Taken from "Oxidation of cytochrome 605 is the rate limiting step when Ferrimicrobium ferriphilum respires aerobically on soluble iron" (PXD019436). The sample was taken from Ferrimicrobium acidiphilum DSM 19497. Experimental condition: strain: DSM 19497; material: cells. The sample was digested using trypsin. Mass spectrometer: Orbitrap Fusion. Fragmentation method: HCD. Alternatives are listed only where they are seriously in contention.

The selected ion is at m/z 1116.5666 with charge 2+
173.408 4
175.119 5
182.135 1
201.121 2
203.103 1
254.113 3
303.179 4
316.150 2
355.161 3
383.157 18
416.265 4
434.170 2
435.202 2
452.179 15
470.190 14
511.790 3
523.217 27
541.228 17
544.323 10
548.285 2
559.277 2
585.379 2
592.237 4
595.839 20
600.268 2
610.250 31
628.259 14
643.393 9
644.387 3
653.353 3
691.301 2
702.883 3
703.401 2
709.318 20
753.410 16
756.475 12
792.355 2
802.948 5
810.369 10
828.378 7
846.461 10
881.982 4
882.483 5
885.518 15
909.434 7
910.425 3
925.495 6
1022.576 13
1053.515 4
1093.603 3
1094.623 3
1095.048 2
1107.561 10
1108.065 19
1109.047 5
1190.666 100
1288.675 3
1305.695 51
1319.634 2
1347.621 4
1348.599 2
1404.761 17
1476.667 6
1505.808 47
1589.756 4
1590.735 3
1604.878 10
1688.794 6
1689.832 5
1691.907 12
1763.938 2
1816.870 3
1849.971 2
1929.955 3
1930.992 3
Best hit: VN[Ammonia-loss]GESASVTVDPAHEIVQIQR, probability 70%
Fragment matches:
175.119 → y1+
254.113 → b3+
303.179 → y2+
316.150 → TVD internal
355.161 → a4+
383.157 → b4+
416.265 → y3+
435.202 → PAHE internal
452.179 → b5-H2O+
470.190 → b5+
523.217 → b6-H2O+
541.228 → b6+
544.323 → y4+
548.285 → PAHEI internal
595.839 → y10++
600.268 → a7+
610.250 → b7-H2O+
628.259 → b7+
643.393 → y5+
653.353 → y11++
702.883 → y12++
709.318 → b8-H2O+
753.410 → y13++
756.475 → y6+
802.948 → y14++
810.369 → b9-H2O+
828.378 → b9+
846.461 → y15++
881.982 → y16++
882.483 → y16++ isotope
885.518 → y7+
909.434 → b10-H2O+
910.425 → b10-NH3+
925.495 → y17++
1022.576 → y8+
1093.603 → y9+
1107.561 → precursor-H2O++
1108.065 → precursor-NH3++
1190.666 → y10+
1288.675 → y11-NH3+
1305.695 → y11+
1319.634 → a14+
1347.621 → b14+
1404.761 → y12+
1476.667 → b15+
1505.808 → y13+
1589.756 → b16+
1604.878 → y14+
1691.907 → y15+
1816.870 → b18+
1849.971 → y17+
1929.955 → b19+